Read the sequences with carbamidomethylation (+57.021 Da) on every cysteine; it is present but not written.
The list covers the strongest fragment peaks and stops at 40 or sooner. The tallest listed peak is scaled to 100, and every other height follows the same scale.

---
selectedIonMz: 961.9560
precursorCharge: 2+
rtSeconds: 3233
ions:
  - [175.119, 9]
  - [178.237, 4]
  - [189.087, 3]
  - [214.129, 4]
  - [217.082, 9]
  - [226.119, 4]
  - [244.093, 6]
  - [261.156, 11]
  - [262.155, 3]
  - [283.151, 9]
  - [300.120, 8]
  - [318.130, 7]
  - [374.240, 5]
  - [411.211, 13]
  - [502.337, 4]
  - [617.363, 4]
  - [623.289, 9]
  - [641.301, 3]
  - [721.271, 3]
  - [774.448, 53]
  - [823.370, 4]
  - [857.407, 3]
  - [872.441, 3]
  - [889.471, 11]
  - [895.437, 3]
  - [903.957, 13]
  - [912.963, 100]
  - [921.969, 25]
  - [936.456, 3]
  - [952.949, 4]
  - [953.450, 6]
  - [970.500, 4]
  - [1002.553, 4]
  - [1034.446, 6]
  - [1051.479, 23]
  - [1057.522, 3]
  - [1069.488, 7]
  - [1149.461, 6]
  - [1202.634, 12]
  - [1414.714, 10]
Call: RGS[+79.9663]QPDAELDGAGTSLLR
Probability: 90%
Chemical formula: C75H128N25O32P | Monoisotopic mass: 1921.8895 Da | Precursor error: +4.1 ppm | Matched intensity: 71% | Cleavages seen: 7 of 17 | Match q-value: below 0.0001 | From protein: Proline-rich transmembrane protein 3 (Prrt3, Q6PE13) | Position in protein: 843-860 | Order taken from the database: R1-G2, S3-Q4, P5-D6, A7-E8, G11-L17
Explained peaks: 912.96 = precursor-H3PO4 2+ | 774.45 = y8 | 1051.48 = b10-H3PO4 | 411.21 = b4-H3PO4 | 1202.63 = y12 | 889.47 = y9 | 1414.71 = y14 | 175.12 = y1 | 623.29 = b6-H3PO4 | 283.15 = b3-H3PO4 | 244.09 = int(DGA) | 953.45 = precursor-NH3 2+ | 1149.46 = b10 | 214.13 = b2 | 952.95 = precursor-H2O 2+ | 823.37 = b8-H3PO4 | 226.12 = int(QP) | 1002.55 = y10 | 721.27 = b6 | 936.46 = b9-H3PO4 | 872.44 = y9-NH3 | 189.09 = int(TS)

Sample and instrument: The sample was sourced from Mus musculus. Recorded for this sample: strain: C57; material: sensorimotor cortex homogenate; treatment: monomeric alpha-synuclein (control); time: 3 months post-injection; extract: phosphopeptide enrichment (PolyMAC). The protease used was trypsin. The spectra come from Orbitrap Fusion Lumos, and fragmentation was by HCD.